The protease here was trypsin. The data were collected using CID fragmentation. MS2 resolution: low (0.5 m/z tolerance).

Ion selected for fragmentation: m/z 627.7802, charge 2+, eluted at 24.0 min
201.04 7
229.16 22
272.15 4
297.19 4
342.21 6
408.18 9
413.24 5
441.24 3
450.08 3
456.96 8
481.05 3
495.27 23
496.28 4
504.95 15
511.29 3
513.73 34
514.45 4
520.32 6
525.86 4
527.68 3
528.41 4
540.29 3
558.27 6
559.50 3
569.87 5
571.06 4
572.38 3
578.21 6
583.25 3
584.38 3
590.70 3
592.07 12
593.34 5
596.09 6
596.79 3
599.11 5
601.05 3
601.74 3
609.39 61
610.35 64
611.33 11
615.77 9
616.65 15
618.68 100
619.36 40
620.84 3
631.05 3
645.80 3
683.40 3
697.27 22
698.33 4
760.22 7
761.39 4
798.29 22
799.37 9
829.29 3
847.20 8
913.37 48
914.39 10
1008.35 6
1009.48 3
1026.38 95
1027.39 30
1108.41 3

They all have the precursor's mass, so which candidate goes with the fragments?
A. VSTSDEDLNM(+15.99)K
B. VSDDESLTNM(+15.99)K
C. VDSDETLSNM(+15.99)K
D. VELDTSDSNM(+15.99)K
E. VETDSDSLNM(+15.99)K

Chosen: D (VELDTSDSNM(+15.99)K). In terms of matched b and y ions, the counts are 5 for A, 4 for B, 7 for C, 17 for D and 7 for E.

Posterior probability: 99%
Identified fragments: 201.04 is a(2)+; 229.16 is b(2)+; 342.21 is b(3)+; 408.18 is y(3)+; 456.96 is b(4)+ or y(8)++; 495.27 is y(4)+; 496.28 is y(4)+ iso1; 504.95 is y(9)-H2O++; 513.73 is y(9)++; 540.29 is b(5)-H2O+; 558.27 is b(5)+; 610.35 is y(5)+; 611.33 is y(5)+ iso1; 618.68 is parent-H2O++; 697.27 is y(6)+; 698.33 is y(6)+ iso1; 760.22 is b(7)+; 761.39 is b(7)+ iso1; 798.29 is y(7)+; 799.37 is y(7)+ iso1; 829.29 is b(8)-H2O+; 913.37 is y(8)+; 914.39 is y(8)+ iso1; 1008.35 is y(9)-H2O+; 1026.38 is y(9)+; 1027.39 is y(9)+ iso1; 1108.41 is b(10)+